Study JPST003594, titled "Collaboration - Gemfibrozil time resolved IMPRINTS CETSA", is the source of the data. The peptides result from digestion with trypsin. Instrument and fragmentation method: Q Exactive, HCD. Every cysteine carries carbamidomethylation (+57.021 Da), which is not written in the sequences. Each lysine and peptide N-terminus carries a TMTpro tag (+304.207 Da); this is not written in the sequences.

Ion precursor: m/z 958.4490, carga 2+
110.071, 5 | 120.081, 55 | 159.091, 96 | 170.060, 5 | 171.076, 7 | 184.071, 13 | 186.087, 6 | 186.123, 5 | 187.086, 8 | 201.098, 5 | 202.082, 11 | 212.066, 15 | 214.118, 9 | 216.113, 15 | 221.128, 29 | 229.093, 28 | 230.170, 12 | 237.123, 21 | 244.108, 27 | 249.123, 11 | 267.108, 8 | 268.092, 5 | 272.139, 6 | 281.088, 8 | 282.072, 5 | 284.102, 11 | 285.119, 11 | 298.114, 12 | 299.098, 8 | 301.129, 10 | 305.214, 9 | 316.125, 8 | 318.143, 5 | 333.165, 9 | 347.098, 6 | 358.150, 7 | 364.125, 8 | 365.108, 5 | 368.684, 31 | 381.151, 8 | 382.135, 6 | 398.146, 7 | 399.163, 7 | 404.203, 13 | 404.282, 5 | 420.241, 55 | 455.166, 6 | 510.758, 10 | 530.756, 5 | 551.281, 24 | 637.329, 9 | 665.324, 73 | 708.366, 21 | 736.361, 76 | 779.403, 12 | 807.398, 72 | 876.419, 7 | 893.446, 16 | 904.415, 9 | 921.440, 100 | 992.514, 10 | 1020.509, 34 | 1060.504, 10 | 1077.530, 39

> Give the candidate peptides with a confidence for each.
1. DMNAANVGWNNSTFA [99%]

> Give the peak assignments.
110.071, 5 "unknown" | 120.081, 55 "Imm-F" | 159.091, 96 "Imm-W" | 170.060, 5 "unknown" | 171.076, 7 "unknown" | 184.071, 13 "int(NS-H2O)" | 186.087, 6 "int(NA)" | 186.123, 5 "int(NV-CO)" | 187.086, 8 "unknown" | 201.098, 5 "int(NN-CO)" | 202.082, 11 "int(NS)" | 212.066, 15 "unknown" | 214.118, 9 "int(NV)" | 216.113, 15 "int(GW-CO)" | 221.128, 29 "int(TF-CO)" | 229.093, 28 "int(NN)" | 230.170, 12 "unknown" | 237.123, 21 "y2" | 244.108, 27 "int(GW)" | 249.123, 11 "int(TF)" | 267.108, 8 "unknown" | 268.092, 5 "unknown" | 272.139, 6 "unknown" | 281.088, 8 "unknown" | 282.072, 5 "unknown" | 284.102, 11 "unknown" | 285.119, 11 "unknown" | 298.114, 12 "int(NNS-H2O)" | 299.098, 8 "unknown" | 301.129, 10 "int(WN)" | 305.214, 9 "tag ion" | 316.125, 8 "int(NNS)" | 318.143, 5 "unknown" | 333.165, 9 "unknown" | 347.098, 6 "unknown" | 358.150, 7 "int(GWN)" | 364.125, 8 "unknown" | 365.108, 5 "unknown" | 368.684, 31 "unknown" | 381.151, 8 "unknown" | 382.135, 6 "unknown" | 398.146, 7 "unknown" | 399.163, 7 "unknown" | 404.203, 13 "unknown" | 404.282, 5 "unknown" | 420.241, 55 "b1" | 455.166, 6 "unknown" | 510.758, 10 "unknown" | 530.756, 5 "unknown" | 551.281, 24 "b2" | 637.329, 9 "a3" | 665.324, 73 "b3" | 708.366, 21 "a4" | 736.361, 76 "b4" | 779.403, 12 "a5" | 807.398, 72 "b5" | 876.419, 7 "unknown" | 893.446, 16 "a6" | 904.415, 9 "b6-NH3" | 921.440, 100 "b6" | 992.514, 10 "a7" | 1020.509, 34 "b7" | 1060.504, 10 "b8-NH3" | 1077.530, 39 "b8"

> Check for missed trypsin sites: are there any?
None present.

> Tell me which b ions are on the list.
b1, b2, b3, b4, b5, b6, b7 and b8.